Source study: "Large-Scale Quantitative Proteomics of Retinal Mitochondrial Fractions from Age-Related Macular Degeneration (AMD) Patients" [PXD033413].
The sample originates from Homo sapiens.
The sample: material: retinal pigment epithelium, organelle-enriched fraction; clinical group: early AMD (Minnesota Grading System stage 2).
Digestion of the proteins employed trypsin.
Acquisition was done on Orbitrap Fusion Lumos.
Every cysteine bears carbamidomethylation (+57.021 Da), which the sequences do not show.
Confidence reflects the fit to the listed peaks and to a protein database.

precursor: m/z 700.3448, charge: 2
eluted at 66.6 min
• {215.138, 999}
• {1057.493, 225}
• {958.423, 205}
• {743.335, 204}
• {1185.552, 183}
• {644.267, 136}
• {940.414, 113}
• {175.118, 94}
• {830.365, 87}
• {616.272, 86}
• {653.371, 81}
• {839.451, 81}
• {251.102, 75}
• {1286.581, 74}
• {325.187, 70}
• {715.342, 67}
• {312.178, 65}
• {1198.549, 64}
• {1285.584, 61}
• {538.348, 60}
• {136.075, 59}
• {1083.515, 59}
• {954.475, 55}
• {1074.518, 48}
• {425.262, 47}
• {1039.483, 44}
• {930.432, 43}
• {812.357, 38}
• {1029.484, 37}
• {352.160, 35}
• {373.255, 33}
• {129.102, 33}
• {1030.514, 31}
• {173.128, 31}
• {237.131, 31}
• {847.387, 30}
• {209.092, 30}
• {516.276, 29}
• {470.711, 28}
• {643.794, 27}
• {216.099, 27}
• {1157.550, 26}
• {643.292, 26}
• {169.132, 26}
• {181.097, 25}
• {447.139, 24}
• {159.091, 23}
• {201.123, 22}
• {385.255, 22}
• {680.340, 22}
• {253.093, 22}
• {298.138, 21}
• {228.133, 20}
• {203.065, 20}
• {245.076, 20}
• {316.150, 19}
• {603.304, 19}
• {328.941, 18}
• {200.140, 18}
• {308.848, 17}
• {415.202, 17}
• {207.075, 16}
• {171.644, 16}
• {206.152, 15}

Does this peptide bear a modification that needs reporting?
No modification to report.

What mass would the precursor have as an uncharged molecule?
Neutral mass = 2 × (m/z − 1.00728) = 1398.675 Da.

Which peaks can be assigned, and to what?
* 136.075 = Imm-Y
* 200.140 = internal-QV-CO
* 215.138 = y2
* 216.099 = internal-SQ
* 228.133 = internal-QV
* 251.102 = a2
* 253.093 = internal-DH
* 325.187 = y3-H2O
* 352.160 = internal-DHV
* 470.711 = b8-H2O++
* 616.272 = a5
* 644.267 = b5
* 715.342 = a6
* 743.335 = b6
* 812.357 = b7-H2O
* 830.365 = b7
* 930.432 = a8
* 940.414 = b8-H2O
* 958.423 = b8
* 1039.483 = b9-H2O
* 1057.493 = b9
* 1157.550 = a10
* 1185.552 = b10

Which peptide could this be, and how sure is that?
DYIDHVSQVQPV
Estimated confidence: firm

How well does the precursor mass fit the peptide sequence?
Theory gives m/z 700.3462; the error is then -2.1 ppm.

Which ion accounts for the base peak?
m/z 215.138 is due to y2, that is, the last 2 residues (PV), charge 1+.